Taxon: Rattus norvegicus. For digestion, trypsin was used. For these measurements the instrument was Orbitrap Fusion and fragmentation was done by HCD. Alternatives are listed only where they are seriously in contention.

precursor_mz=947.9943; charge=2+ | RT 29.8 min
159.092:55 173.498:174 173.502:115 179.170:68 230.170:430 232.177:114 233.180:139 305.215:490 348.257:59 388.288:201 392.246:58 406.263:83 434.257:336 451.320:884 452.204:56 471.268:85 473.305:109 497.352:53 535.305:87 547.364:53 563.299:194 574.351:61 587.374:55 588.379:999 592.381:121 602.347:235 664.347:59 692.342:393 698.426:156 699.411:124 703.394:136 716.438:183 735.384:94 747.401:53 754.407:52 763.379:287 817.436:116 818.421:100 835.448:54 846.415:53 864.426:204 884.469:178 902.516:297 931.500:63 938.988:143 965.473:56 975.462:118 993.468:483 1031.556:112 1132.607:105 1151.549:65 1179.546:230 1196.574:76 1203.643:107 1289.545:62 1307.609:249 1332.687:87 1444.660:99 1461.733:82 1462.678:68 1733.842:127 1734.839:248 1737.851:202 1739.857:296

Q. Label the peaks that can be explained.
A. 159.092 [immonium W], 305.215 [tag ion], 406.263 [a(1)], 434.257 [b(1)], 451.320 [y(1)], 452.204 [internal WQH], 535.305 [a(2)], 563.299 [b(2)], 588.379 [y(2)], 664.347 [a(3)], 692.342 [b(3)], 698.426 [y(3)-H2O], 699.411 [y(3)-NH3], 716.438 [y(3)], 735.384 [a(4)], 763.379 [b(4)], 846.415 [b(5)-H2O], 864.426 [b(5)], 902.516 [y(4)], 938.988 [p-H2O 2+], 965.473 [a(6)], 975.462 [b(6)-H2O], 993.468 [b(6)], 1031.556 [y(5)], 1132.607 [y(6)], 1151.549 [a(7)], 1179.546 [b(7)], 1203.643 [y(7)], 1307.609 [b(8)], 1332.687 [y(8)], 1444.660 [b(9)], 1461.733 [y(9)]

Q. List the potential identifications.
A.
* (+304.21)-EEEATEWQHK(+304.21), very strong

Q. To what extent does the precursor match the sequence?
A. Calculated m/z 947.9932 implies an error of +1.2 ppm.

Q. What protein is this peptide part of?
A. Radixin (Rdx, Q5PQK5), residues 480 to 489.